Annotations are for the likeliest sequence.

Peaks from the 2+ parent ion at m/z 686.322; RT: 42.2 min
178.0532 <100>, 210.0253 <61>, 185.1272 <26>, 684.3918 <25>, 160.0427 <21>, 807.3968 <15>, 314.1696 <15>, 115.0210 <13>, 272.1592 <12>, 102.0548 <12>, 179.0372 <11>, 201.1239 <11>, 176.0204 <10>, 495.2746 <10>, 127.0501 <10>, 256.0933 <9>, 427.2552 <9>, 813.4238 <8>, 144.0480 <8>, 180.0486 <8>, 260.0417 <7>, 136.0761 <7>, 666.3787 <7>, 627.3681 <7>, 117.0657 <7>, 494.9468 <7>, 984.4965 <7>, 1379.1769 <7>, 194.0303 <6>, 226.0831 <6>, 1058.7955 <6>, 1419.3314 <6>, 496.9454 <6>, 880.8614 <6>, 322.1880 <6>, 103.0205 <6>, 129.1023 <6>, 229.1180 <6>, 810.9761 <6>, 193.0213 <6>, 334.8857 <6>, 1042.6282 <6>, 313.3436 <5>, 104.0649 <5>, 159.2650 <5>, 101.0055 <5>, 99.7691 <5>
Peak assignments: 185.1272: y1 | 314.1696: y2 | 427.2552: y3 | 627.3681: y5 | 684.3918: y6 | 984.4965: y9 | 666.3787: y6-H2O | 127.0501: b2-H2O | 256.0933: b3-H2O | 117.0657: a2 | 102.0548: imm(E)
Peptide call: GSENGNEGSLLER[+10.0083]
How sure: 99%
Close rivals: n/a
Chemical formula: C47[13C]6H88N14[15N]4O24
Calculated mass: 1370.6302 Da
Explained intensity: 24%
Cleavages seen: 6 of 12
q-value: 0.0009
From protein: Protein PRRC2B (PRRC2B, Q5JSZ5)
Position in protein: 1152-1164
Species: Homo sapiens
Measured neutral mass: 1370.629 Da
Order not fixed by the main ion series: G1-N4, G5-E7, S9-L10

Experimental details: Organism(s): Homo sapiens. The peptides result from digestion with trypsin. MS/MS acquired on Q Exactive.